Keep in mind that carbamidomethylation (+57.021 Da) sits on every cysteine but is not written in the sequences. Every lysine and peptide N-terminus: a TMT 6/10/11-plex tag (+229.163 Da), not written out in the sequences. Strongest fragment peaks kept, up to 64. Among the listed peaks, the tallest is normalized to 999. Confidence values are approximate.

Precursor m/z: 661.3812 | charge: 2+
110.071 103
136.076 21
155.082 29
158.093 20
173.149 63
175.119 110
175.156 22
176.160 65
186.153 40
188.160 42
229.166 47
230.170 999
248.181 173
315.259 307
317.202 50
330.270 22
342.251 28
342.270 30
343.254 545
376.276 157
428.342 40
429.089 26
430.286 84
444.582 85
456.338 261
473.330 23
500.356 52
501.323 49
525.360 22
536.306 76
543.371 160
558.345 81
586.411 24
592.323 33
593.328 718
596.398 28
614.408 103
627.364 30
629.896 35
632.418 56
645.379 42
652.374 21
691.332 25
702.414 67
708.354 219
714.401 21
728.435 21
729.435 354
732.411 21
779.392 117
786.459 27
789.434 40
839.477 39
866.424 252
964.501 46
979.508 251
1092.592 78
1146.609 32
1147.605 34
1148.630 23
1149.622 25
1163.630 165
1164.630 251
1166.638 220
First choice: ILSDCQK (75%); or ILSDQCK (10%)
Measured neutral mass: 1320.748 Da
Peak annotations under the best match:
110.071 103 ?
136.076 21 ?
155.082 29 ?
158.093 20 ?
173.149 63 ?
175.119 110 ?
175.156 22 ?
176.160 65 ?
186.153 40 ?
188.160 42 ?
229.166 47 ?
230.170 999 whole tag
248.181 173 ?
315.259 307 a1
317.202 50 ?
330.270 22 ?
342.251 28 ?
342.270 30 ?
343.254 545 b1
376.276 157 y1
428.342 40 a2
429.089 26 ?
430.286 84 ?
444.582 85 ?
456.338 261 b2
473.330 23 ?
500.356 52 ?
501.323 49 ?
525.360 22 b3-H2O
536.306 76 ?
543.371 160 b3
558.345 81 ?
586.411 24 ?
592.323 33 ?
593.328 718 ?
596.398 28 ?
614.408 103 ?
627.364 30 ?
629.896 35 ?
632.418 56 ?
645.379 42 ?
652.374 21 p-H2O²⁺
691.332 25 ?
702.414 67 ?
708.354 219 ?
714.401 21 ?
728.435 21 ?
729.435 354 ?
732.411 21 ?
779.392 117 y4
786.459 27 ?
789.434 40 ?
839.477 39 ?
866.424 252 y5
964.501 46 ?
979.508 251 y6
1092.592 78 ?
1146.609 32 ?
1147.605 34 ?
1148.630 23 ?
1149.622 25 ?
1163.630 165 ?
1164.630 251 ?
1166.638 220 ?

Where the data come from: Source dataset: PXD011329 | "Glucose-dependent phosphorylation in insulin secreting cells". The origin of the sample is Rattus norvegicus. Conditions of this sample: strain: INS-1E; material: cell lysate; medium: Krebs-Ringer bicarbonate HEPES buffer; multiplexed conditions: high glucose 16.7 mM and low glucose 2.5 mM at 5, 30 and 60 min. Enzymatic digestion was performed using trypsin. The data come from LTQ Orbitrap Elite.